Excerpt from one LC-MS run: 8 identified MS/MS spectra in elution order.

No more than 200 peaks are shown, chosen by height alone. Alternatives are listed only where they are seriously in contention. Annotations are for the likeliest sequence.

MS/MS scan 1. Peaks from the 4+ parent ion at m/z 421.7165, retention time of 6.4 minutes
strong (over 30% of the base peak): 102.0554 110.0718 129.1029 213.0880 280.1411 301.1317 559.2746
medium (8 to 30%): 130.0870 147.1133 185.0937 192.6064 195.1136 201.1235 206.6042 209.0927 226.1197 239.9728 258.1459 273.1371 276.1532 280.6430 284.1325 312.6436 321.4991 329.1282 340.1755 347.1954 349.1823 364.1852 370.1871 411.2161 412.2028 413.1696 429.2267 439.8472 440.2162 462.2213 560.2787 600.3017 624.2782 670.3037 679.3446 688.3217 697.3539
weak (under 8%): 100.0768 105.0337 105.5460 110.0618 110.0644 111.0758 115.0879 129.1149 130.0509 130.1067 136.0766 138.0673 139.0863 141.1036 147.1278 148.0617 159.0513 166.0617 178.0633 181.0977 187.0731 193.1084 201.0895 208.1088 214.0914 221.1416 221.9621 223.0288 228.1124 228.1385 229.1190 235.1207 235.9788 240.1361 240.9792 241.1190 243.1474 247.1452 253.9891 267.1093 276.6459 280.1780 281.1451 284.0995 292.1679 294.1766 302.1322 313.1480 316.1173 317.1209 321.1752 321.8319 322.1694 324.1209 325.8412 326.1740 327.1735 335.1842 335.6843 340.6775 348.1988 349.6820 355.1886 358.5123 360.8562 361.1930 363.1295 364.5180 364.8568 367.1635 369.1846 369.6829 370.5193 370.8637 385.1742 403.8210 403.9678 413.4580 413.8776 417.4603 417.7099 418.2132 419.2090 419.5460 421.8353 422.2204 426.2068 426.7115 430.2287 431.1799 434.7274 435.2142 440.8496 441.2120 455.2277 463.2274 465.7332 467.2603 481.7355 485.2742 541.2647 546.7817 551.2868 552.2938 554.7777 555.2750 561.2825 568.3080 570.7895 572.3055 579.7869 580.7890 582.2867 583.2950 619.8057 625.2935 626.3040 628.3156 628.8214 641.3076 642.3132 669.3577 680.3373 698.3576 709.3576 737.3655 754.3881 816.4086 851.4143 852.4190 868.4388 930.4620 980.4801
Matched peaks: 110.0718 is immonium H; 129.1029 is y1-H2O; 559.2746 is y5; 213.0880 is int. PD; 280.1411 is y5(2+); 102.0554 is immonium E; 301.1317 is int. YH; 147.1133 is y1; 462.2213 is y4; 412.2028 is b3-NH3; 130.0870 is y1-NH3; 347.1954 is y3; 560.2787 is y5 M+1; 429.2267 is b3; 312.6436 is b5-NH3(2+); 411.2161 is b3-H2O; 276.1532 is y2; 185.0937 is int. PD-CO; 258.1459 is y2-H2O; 413.1696 is int. EPDA; 697.3539 is int. PDINKE; 201.1235 is int. DI-CO; 440.2162 is int. PDIN; 670.3037 is y6-H2O; 273.1371 is int. YH-CO; 206.6042 is b3-NH3(2+); 624.2782 is b5-NH3; 280.6430 is y5(2+) M+1; 688.3217 is y6; 426.2068 is b7-NH3(2+); 628.3156 is y11(2+); 326.1740 is int. PDI; 541.2647 is y5-H2O; 463.2274 is y4 M+1; 568.3080 is int. PDINK; 417.7099 is p-NH3(4+) M+1; 698.3576 is int. PDINKE M+1; 851.4143 is b7-NH3; 243.1474 is int. NK; 641.3076 is b5; 816.4086 is y7; 348.1988 is y3 M+1; 313.1480 is b5-NH3(2+) M+1; 214.0914 is int. PD M+1; 302.1322 is int. YH M+1; 737.3655 is b6-NH3; 417.4603 is p-NH3(4+); 485.2742 is int. INKE; 628.8214 is y11(2+) M+1; 465.7332 is y8(2+); 579.7869 is y10(2+); 235.1207 is int. HP; 434.7274 is b7(2+); 868.4388 is b7; 187.0731 is int. DA; 430.2287 is b3 M+1; 426.7115 is b7-NH3(2+) M+1; 292.1679 is b2; 554.7777 is b9-NH3(2+); 316.1173 is int. DAE; 930.4620 is y8; 561.2825 is y5 M+2; 852.4190 is b7-NH3 M+1; 111.0758 is immonium H M+1; 419.2090 is y11(3+); 555.2750 is b9-NH3(2+) M+1; 619.8057 is y11-NH3(2+); 201.0895 is int. AE; 570.7895 is y10-H2O(2+); 136.0766 is immonium Y; 754.3881 is b6; 642.3132 is b5 M+1; 229.1190 is int. DI; 281.1451 is y5(2+) M+2; 369.1846 is b6-NH3(2+)
ID: KYHPDINKEPDAEK
Est. probability: 99%
Elemental formula: C74H114N20O25; Calculated mass: 1682.8264 Da; Error: +6.2 ppm; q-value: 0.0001; Species: Saccharomyces cerevisiae

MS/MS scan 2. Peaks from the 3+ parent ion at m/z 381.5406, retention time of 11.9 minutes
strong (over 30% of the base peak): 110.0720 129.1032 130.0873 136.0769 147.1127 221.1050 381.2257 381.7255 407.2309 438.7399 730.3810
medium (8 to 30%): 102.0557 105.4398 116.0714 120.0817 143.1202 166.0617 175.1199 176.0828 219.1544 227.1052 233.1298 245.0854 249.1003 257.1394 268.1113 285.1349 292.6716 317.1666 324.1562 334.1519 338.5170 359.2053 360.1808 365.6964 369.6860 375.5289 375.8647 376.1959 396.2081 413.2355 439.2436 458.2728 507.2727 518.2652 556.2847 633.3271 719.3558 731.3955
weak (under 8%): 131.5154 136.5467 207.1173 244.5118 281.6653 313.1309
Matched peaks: 110.0720 is immonium H; 129.1032 is y1-H2O; 730.3810 is y6; 147.1127 is y1; 407.2309 is y3; 136.0769 is immonium Y; 130.0873 is y1-NH3; 285.1349 is int. FH; 633.3271 is y5; 120.0817 is immonium F; 375.8647 is p-NH3(3+); 102.0557 is immonium E; 365.6964 is y6(2+); 375.5289 is p-H2O(3+); 317.1666 is y5(2+); 413.2355 is b3; 324.1562 is int. PPE; 227.1052 is int. PE; 719.3558 is b6-NH3; 396.2081 is b3-NH3; 360.1808 is b6-NH3(2+); 518.2652 is y4-H2O; 376.1959 is p-NH3(3+) M+1; 257.1394 is int. FH-CO; 207.1173 is b3(2+)
ID: KFHPPEPYK
Est. probability: 98%
Elemental formula: C56H79N13O13; Calculated mass: 1141.5920 Da; Error: +6.9 ppm; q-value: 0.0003; Species: Saccharomyces cerevisiae

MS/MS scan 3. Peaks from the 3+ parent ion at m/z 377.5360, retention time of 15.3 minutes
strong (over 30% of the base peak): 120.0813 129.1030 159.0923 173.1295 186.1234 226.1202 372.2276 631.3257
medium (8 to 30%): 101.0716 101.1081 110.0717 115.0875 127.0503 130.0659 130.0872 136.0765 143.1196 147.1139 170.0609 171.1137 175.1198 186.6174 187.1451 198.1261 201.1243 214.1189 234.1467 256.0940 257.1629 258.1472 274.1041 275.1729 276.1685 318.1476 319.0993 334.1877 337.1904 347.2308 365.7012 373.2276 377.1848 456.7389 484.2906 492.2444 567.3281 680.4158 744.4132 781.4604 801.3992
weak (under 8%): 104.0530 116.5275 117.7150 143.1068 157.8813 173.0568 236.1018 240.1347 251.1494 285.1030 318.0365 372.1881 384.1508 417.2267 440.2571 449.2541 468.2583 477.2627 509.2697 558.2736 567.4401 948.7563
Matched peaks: 129.1030 is y1-H2O; 631.3257 is y5; 147.1139 is y1; 567.3281 is y5-CH4SO; 110.0717 is immonium H; 130.0872 is y1-NH3; 347.2308 is y3; 258.1472 is a3; 234.1467 is y2; 484.2906 is y4; 171.1137 is b2; 680.4158 is y6-CH4SO; 781.4604 is y7-CH4SO; 101.1081 is immonium K; 744.4132 is y6; 143.1196 is a2; 104.0530 is immonium M
ID: IGDTIM[Oxidation]HLSK
Est. probability: 99%
Elemental formula: C48H83N13O16S; Calculated mass: 1129.5801 Da; Error: +5.3 ppm; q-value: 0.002; Species: Saccharomyces cerevisiae

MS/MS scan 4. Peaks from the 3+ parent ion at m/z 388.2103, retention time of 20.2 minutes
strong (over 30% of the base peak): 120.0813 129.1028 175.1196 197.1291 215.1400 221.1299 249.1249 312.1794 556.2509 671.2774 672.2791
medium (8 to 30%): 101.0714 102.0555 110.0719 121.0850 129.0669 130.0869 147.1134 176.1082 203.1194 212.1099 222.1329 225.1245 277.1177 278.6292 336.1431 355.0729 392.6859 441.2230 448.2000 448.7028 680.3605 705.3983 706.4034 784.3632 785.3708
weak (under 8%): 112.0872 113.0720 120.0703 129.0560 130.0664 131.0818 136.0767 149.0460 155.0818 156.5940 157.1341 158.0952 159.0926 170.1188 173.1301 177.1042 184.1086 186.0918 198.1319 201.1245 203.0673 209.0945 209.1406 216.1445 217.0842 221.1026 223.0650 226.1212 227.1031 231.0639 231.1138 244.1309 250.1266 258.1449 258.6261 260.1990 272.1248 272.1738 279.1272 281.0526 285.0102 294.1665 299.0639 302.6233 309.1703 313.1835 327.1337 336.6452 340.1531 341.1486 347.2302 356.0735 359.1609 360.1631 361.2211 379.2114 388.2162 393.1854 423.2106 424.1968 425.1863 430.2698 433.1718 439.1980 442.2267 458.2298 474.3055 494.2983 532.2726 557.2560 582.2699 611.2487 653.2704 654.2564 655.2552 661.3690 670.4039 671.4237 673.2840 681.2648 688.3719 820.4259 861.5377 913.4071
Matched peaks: 120.0813 is immonium F; 129.1028 is y1-H2O; 147.1134 is y1; 705.3983 is y6; 130.0869 is y1-NH3; 706.4034 is y6 M+1; 121.0850 is immonium F M+1; 820.4259 is y7; 347.2302 is y3; 221.1026 is b4-NH3(2+); 688.3719 is y6-NH3; 260.1990 is y2; 494.2983 is y4; 532.2726 is y9(2+); 458.2298 is b4
ID: VDKDPNFSIK
Est. probability: 99%
Elemental formula: C52H83N13O17; Calculated mass: 1161.6030 Da; Error: +5.2 ppm; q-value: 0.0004; Species: Saccharomyces cerevisiae

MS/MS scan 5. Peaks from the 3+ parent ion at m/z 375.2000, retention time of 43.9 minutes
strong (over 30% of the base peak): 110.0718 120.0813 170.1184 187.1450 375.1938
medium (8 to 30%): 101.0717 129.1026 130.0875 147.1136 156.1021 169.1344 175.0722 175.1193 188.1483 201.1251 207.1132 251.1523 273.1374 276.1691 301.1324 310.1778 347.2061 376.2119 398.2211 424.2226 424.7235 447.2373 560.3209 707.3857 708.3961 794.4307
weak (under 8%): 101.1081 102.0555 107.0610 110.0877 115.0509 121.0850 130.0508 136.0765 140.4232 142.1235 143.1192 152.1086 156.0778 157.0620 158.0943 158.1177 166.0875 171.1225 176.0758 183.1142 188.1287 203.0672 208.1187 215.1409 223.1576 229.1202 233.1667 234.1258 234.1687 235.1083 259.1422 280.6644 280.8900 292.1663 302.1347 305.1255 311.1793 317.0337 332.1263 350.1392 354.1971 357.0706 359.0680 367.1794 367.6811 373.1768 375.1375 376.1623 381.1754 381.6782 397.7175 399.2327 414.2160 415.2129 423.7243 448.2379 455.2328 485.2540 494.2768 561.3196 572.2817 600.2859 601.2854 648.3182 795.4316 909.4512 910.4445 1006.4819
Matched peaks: 187.1450 is a2; 120.0813 is immonium F; 110.0718 is immonium H; 175.0722 is int. DS-CO; 447.2373 is y3; 310.1778 is y2; 560.3209 is y4; 398.2211 is int. FLH; 207.1132 is int. SF-CO; 251.1523 is int. LH; 707.3857 is y5; 301.1324 is int. HY; 188.1483 is a2 M+1; 147.1136 is y1; 129.1026 is y1-H2O; 273.1374 is int. HY-CO; 130.0875 is y1-NH3; 794.4307 is y6; 201.1251 is int. LD-CO; 215.1409 is b2; 203.0672 is int. DS; 414.2160 is int. LHY; 121.0850 is immonium F M+1; 561.3196 is y4 M+1; 229.1202 is int. LD; 448.2379 is y3 M+1; 795.4316 is y6 M+1; 332.1263 is int. DSF-H2O; 136.0765 is immonium Y; 485.2540 is int. SFLH; 909.4512 is y7; 397.7175 is y6(2+); 311.1793 is y2 M+1; 354.1971 is y5(2+); 350.1392 is int. DSF; 280.6644 is y4(2+); 235.1083 is int. SF; 208.1187 is int. SF-CO M+1; 455.2328 is y7(2+); 292.1663 is y2-H2O; 101.1081 is immonium K; 176.0758 is int. DS-CO M+1; 223.1576 is int. LH-CO; 302.1347 is int. HY M+1
ID: TLDSFLHYK
Est. probability: 98%
Elemental formula: C53H78N12O15; Calculated mass: 1122.5710 Da; Error: +6.4 ppm; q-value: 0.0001

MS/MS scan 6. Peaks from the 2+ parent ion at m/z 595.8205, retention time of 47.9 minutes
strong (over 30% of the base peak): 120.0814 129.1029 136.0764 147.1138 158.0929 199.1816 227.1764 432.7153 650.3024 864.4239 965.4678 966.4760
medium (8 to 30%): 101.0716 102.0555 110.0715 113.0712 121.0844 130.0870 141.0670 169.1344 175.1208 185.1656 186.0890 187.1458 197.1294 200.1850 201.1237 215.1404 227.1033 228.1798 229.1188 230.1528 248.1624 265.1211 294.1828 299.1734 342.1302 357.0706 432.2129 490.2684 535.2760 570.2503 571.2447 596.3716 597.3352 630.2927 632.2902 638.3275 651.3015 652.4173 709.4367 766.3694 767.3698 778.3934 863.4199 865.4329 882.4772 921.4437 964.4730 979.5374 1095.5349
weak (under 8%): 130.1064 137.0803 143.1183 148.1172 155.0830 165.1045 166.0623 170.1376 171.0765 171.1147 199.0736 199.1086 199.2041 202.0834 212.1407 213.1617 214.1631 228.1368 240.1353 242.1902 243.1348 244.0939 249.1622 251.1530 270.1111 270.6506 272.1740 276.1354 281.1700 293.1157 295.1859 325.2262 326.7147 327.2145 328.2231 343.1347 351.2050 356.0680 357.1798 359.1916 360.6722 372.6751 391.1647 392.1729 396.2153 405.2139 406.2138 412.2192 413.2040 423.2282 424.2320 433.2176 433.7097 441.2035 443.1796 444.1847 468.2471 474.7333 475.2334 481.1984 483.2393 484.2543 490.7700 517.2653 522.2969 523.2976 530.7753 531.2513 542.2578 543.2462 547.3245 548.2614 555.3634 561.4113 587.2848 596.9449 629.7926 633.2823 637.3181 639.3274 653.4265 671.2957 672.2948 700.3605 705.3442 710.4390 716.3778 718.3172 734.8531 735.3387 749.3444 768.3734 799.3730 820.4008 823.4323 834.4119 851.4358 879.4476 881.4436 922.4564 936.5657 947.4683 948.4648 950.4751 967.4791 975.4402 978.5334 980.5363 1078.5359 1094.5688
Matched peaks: 129.1029 is y1-H2O; 120.0814 is immonium F; 199.1816 is a2; 227.1764 is b2; 147.1138 is y1; 200.1850 is a2 M+1; 863.4199 is y7; 102.0555 is immonium E; 130.0870 is y1-NH3; 294.1828 is y2; 964.4730 is y8; 432.2129 is y7(2+); 766.3694 is y6; 228.1798 is b2 M+1; 342.1302 is int. PED; 767.3698 is y6 M+1; 121.0844 is immonium F M+1; 423.2282 is y3; 295.1859 is y2 M+1; 522.2969 is y4; 637.3181 is y5; 441.2035 is int. PEDV; 530.7753 is y9-NH3(2+); 443.1796 is int. TPED; 328.2231 is b3; 130.1064 is y1-H2O M+1; 879.4476 is b8-H2O; 148.1172 is y1 M+1; 405.2139 is y3-H2O; 343.1347 is int. PED M+1; 768.3734 is y6 M+2; 749.3444 is y6-NH3
ID: IITPEDVEFK
Est. probability: 99%
Elemental formula: C55H87N11O18; Calculated mass: 1189.6231 Da; Error: +2.8 ppm; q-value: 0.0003; Species: Saccharomyces cerevisiae
Likely co-fragmented peptide: HDLDKEINLGPGILPR, 3+, precursor 596.33. Ions: 175.1208 is y1; 272.1740 is y2; 555.3634 is y5; 652.4173 is y6; 709.4367 is y7; 851.4358 is b7; 936.5657 is y9

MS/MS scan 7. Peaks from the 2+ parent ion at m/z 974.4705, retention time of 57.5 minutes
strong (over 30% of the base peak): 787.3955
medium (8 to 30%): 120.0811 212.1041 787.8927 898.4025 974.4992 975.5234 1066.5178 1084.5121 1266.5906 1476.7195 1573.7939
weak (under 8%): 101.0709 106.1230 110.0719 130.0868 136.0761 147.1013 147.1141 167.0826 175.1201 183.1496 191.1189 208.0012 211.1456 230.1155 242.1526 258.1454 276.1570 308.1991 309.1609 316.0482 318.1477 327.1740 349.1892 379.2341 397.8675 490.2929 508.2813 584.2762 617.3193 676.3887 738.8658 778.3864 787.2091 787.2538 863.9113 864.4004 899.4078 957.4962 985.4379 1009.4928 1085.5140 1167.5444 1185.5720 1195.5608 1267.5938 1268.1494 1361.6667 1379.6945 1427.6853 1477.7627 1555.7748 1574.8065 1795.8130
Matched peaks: 787.3955 is y13(2+); 787.8927 is y13(2+) M+1; 1573.7939 is y13; 1476.7195 is y12; 1066.5178 is y9-H2O; 1084.5121 is y9; 120.0811 is immonium F; 584.2762 is y10-H2O(2+); 1574.8065 is y13 M+1; 864.4004 is b8; 1167.5444 is y10-H2O; 738.8658 is y12(2+); 1555.7748 is y13-H2O; 778.3864 is y13-H2O(2+); 175.1201 is y1; 136.0761 is immonium Y; 1185.5720 is y10; 1085.5140 is y9 M+1; 101.0709 is immonium Q
ID: [Acetyl]-SSSAPKYTTFQGSQNFR
Est. probability: 90%
Elemental formula: C85H126N24O29; Calculated mass: 1946.9123 Da; Error: +7.3 ppm; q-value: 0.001; Species: Saccharomyces cerevisiae

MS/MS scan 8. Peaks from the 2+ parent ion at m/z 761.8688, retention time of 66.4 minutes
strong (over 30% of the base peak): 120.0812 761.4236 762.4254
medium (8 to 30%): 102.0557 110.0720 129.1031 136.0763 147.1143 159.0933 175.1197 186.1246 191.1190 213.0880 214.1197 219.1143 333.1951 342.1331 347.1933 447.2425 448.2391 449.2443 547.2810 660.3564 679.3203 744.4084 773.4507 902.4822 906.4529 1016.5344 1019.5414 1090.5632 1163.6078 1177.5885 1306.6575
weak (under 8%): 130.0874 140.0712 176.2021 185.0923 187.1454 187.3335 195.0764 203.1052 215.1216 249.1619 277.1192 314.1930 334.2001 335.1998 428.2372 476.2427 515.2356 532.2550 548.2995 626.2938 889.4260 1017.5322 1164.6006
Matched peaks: 120.0812 is immonium F; 660.3564 is y6; 102.0557 is a1; 547.2810 is y5; 213.0880 is b2-H2O; 129.1031 is y1-H2O; 342.1331 is b3-H2O; 147.1143 is y1; 773.4507 is y7; 1016.5344 is y9; 902.4822 is y8; 1163.6078 is y10; 347.1933 is y3; 203.1052 is a2; 1017.5322 is y9 M+1; 476.2427 is y4; 130.0874 is y1-NH3
ID: ETEFNELLAEAEK
Est. probability: 99%
Elemental formula: C66H103N15O26; Calculated mass: 1521.7199 Da; Error: +2.1 ppm; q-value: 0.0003; Species: Saccharomyces cerevisiae

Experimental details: The biological source of the sample is Saccharomyces cerevisiae. Sample details: material: mitochondria; genotype: fmp40 deletion; method: Orbitrap Exploris 480, DDA positive mode. The protease here was trypsin. Fragmentation mode: HCD.